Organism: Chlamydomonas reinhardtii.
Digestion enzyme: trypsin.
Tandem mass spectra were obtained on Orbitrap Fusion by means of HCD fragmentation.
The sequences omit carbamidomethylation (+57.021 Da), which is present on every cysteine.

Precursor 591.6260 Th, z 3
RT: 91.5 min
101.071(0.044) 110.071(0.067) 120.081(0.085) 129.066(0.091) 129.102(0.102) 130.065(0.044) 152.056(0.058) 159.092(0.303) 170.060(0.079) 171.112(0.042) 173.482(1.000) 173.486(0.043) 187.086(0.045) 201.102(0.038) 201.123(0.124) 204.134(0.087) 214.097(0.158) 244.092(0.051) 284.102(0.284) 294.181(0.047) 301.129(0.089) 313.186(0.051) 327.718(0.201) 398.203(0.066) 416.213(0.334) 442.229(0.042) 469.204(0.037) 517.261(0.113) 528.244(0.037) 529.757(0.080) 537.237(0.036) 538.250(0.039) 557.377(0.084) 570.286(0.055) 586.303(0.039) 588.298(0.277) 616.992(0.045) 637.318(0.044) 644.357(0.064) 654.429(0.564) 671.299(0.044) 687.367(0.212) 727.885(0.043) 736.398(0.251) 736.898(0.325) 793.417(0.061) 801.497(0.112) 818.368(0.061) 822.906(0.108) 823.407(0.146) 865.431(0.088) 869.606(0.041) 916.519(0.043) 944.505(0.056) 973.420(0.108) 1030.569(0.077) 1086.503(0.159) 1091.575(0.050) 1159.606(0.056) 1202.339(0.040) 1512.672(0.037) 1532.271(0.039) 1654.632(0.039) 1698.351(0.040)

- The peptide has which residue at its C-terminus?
  That is lysine (K).

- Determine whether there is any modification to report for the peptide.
  No.

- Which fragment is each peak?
  y2 +GK = 204.134, y4 +PD = 416.213, y5 +T = 517.261, y6 +A = 588.298, y7 +V = 687.367, y10 +SGL = 944.505, y11 +F = 1091.575, y16++ = 822.906, b2 +GA = 129.066, b3 +D = 244.092, b10 = 973.420, b11 +L = 1086.503, y1-H2O = 129.102, y4-H2O = 398.203, y6-H2O = 570.286, a2 = 101.071, immonium H = 110.071, immonium F = 120.081, y16++ M+1 = 823.407

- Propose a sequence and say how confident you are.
  GADGMLHFSGLVATPDGK
Confidence: confident, 99%
Another precursor seems to contribute: WNPSKENDFPGVILR (3+, m/z 591.31): b2 = 301.129, y5 = 557.377, y6 = 654.429, y7 = 801.497, y8 = 916.519, y9 = 1030.569, y10 = 1159.606